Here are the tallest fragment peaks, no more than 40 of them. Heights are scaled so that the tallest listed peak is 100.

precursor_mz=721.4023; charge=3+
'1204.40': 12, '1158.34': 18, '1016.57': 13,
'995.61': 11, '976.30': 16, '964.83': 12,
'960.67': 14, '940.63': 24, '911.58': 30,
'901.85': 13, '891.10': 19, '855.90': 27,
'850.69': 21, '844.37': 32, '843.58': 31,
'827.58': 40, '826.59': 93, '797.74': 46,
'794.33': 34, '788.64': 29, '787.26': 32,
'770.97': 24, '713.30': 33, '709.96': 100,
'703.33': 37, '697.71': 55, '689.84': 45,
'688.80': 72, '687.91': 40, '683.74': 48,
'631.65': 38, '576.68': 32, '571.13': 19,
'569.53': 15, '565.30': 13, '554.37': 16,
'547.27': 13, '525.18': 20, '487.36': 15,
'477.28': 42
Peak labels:
697.71	b6+
797.74	y15++
477.28	y5+
687.91	b12++
631.65	b11++
794.33	b14++
576.68	y6+
843.58	b15++
911.58	y17++
788.64	y8+
569.53	b5+
901.85	y9+
Assignment: (+26)-DAKLDKAQIHDLVLVGGSTR
Reliability: very weak, 35%
Close rivals: none of these (moderate, 65%)

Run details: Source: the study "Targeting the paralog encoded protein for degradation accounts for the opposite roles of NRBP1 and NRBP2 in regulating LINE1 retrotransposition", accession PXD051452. The sample comes from Homo sapiens. Recorded for this sample: strain: MCF-7; material: cells; extract: immunoprecipitate, in-gel trypsin digest. Digestion of the proteins employed trypsin. Expect fragment mass errors of up to 0.5 m/z.